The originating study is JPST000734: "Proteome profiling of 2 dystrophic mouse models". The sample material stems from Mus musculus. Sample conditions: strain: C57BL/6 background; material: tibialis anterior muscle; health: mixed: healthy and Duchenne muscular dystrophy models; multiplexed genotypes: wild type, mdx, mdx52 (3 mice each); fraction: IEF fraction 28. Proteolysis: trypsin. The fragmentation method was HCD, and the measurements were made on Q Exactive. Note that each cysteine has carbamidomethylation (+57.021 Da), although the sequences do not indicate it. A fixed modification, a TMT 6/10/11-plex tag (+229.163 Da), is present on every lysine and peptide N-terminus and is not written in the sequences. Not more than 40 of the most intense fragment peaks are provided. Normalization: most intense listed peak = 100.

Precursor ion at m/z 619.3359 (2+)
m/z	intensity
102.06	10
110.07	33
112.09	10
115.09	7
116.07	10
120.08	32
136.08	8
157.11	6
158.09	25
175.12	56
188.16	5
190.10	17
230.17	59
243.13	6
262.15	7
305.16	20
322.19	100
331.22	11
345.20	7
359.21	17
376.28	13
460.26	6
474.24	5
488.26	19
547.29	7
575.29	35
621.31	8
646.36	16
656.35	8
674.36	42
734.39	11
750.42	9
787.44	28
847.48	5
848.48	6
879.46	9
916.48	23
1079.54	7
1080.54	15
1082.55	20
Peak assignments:
- y(1), 175.12
- y(2), 322.19
- y(6), 750.42
- y(7), 879.46
- b(1), 359.21
- b(2), 488.26
- b(3), 575.29
- b(4), 674.36
- b(5), 787.44
- b(6), 916.48
- y(1)-18, 157.11
- y(1)-17, 158.09
- y(2)-17, 305.16
- y(5)-17, 646.36
- b(4)-18, 656.35
- a(1), 331.22
- a(2), 460.26
- a(3), 547.29
- int. LE, 243.13
- Imm-E, 102.06
- Imm-R-17, 112.09
- Imm-F, 120.08
- intact tag, 230.17
Putative peptide: EQ[Deamidated]SVLEFR
Confidence in the match: 99%
Other contenders: none in contention
Modified residues: deamidation on Q2 | Chemical formula: C52[13C]4H89N12[15N]O18 | Theoretical neutral mass: 1236.6553 Da | Intensity explained: 75% | Backbone bonds with an ion: 7 of 7 | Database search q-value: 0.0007 | Taxon: Mus musculus | Order not shown by the fragments: none